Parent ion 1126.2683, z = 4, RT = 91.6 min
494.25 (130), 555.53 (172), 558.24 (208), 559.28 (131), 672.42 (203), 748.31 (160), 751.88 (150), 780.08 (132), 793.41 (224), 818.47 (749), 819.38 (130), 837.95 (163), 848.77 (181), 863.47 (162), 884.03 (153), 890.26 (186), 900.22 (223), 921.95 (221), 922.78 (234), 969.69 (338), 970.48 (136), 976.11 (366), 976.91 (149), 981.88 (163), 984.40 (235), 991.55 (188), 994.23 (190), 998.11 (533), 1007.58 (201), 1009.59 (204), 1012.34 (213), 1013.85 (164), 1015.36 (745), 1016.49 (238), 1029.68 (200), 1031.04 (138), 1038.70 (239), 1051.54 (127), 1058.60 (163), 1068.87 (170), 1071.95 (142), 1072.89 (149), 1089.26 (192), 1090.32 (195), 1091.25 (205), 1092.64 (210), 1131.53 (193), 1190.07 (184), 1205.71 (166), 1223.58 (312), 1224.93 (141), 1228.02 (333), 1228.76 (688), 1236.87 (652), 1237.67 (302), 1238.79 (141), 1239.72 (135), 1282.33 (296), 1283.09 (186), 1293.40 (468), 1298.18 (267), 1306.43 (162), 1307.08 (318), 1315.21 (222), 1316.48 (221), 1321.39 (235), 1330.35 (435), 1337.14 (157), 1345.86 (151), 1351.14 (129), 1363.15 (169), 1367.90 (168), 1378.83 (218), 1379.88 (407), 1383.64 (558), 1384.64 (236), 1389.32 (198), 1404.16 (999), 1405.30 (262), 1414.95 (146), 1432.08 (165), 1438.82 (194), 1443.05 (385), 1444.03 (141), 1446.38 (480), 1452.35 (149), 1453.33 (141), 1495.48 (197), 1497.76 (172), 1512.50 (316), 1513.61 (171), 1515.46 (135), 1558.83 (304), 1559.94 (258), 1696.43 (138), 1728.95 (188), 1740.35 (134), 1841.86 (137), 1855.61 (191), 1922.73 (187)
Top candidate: RDTANLFPQTSLTLHM[Oxidation]WPDTEGTFNVEC[Carbamidomethyl]LTTDHYTGGMK with an M+1 precursor
Confidence: weak
Other possibilities: RDTANLFPQTSLTLHM[Oxidation]WPDTEGTFN[Deamidated]VEC[Carbamidomethyl]LTTDHYTGGMK, very weak
Observed mass: 4501.044 Da (M+1 peak)
Peaks accounted for, taking the likeliest candidate: 558.24 -> b5; 780.08 -> b14(2+); 793.41 -> y7; 818.47 -> b7; 819.38 -> b7+i; 863.47 -> y15(2+); 921.95 -> b16(2+); 1009.59 -> y9; 1223.58 -> y11; 1228.76 -> y32(3+); 1236.87 -> y22(2+) or b32(3+); 1315.21 -> b23(2+); 1330.35 -> y23(2+); 1379.88 -> b24-H2O(2+); 1383.64 -> y12; 1384.64 -> y12+i; 1495.48 -> b26(2+); 1512.50 -> y13; 1513.61 -> y13+i; 1558.83 -> b14; 1696.43 -> b29(2+)

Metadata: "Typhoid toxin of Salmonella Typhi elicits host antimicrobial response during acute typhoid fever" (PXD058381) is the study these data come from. In terms of species, the sample is from Homo sapiens. Recorded for this sample: material: blood plasma, immunodepleted of 14 abundant proteins. The peptides result from digestion with trypsin. Run on LTQ Orbitrap Elite, fragmented with CID. Expect fragment mass errors of up to 0.5 m/z.